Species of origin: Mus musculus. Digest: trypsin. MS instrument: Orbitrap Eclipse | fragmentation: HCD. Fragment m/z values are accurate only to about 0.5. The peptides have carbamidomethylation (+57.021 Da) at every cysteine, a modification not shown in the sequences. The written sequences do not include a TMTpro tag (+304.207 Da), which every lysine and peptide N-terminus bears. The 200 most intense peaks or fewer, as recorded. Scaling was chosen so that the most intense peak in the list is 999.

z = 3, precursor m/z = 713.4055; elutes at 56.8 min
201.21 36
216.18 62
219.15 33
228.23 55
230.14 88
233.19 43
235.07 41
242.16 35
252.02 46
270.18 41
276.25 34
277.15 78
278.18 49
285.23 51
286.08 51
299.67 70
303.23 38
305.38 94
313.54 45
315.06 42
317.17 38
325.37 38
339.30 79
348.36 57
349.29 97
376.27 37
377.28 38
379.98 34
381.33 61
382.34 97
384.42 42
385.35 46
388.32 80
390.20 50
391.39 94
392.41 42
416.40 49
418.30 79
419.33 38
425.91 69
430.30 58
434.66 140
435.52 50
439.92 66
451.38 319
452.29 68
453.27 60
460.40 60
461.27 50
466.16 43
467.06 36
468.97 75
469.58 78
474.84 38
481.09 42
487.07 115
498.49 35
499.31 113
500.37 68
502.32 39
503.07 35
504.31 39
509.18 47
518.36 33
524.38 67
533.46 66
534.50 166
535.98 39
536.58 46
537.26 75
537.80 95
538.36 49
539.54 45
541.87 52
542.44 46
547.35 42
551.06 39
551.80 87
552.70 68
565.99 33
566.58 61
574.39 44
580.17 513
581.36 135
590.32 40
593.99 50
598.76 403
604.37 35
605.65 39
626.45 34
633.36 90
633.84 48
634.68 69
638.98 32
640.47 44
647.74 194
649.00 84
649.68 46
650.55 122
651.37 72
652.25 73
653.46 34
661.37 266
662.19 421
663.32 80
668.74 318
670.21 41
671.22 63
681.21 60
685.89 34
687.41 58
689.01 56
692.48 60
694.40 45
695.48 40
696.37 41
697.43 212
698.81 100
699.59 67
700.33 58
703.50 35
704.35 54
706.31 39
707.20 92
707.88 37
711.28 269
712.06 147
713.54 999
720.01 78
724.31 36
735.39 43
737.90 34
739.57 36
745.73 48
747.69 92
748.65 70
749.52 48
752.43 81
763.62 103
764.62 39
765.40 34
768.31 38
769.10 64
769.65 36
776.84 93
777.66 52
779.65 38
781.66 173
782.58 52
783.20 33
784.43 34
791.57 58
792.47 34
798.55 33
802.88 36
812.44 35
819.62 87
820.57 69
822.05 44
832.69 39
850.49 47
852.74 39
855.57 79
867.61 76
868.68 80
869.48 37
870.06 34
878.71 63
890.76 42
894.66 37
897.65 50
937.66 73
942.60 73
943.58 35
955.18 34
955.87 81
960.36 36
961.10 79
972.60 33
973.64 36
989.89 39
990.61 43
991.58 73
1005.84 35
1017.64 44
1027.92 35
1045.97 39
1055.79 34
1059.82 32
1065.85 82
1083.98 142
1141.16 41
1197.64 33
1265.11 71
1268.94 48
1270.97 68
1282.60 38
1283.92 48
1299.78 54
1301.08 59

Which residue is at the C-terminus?
Lysine, symbol K.

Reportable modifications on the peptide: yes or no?
Yes. On the peptide: oxidation on M13.

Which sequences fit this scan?
  LYSISSQLSSAVM[+15.9949]K - 99%

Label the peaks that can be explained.
451.38: y1 | 697.43: y3 | 855.57: y5 | 942.60: y6 | 1055.79: y7 | 1270.97: y9 | 779.65: y12++ | 668.74: b3 | 781.66: b4 | 868.68: b5 | 542.44: b7++ | 1283.92: b9 | 598.76: y2 or b8++ | 452.29: y1 M+1 | 782.58: b4 M+1 | 943.58: y6 M+1